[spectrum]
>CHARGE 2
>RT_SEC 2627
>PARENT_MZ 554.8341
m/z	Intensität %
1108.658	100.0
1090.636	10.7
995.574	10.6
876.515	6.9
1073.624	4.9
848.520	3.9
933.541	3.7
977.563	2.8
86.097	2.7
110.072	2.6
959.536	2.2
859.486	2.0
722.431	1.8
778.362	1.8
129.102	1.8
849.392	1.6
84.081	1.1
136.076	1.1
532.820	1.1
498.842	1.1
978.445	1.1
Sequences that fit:
#1 RRIEIAHTL, 90%
Modifications: none
Elemental formula: C48H85N17O13
Mass error: +2.1 ppm
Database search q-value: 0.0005
Neutral mass: 1107.654 Da
Residues whose order the peaks leave open: R1-H7
Peak identities:
86.097: immonium L/I
110.072: immonium H
722.431: b6-NH3
848.520: a7
859.486: b7-NH3
876.515: b7
959.536: b8-H2O
977.563: b8
1108.658: precursor

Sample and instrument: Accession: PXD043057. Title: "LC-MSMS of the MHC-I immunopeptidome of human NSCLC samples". Origin (species): Homo sapiens. Recorded for this sample: material: lung tumor tissue; clinical group: non-small cell lung carcinoma; extract: MHC class I immunoprecipitation (W6/32), eluted peptides. Data were acquired on peptides that had not been treated with a protease. The measurements were made on orbitrap.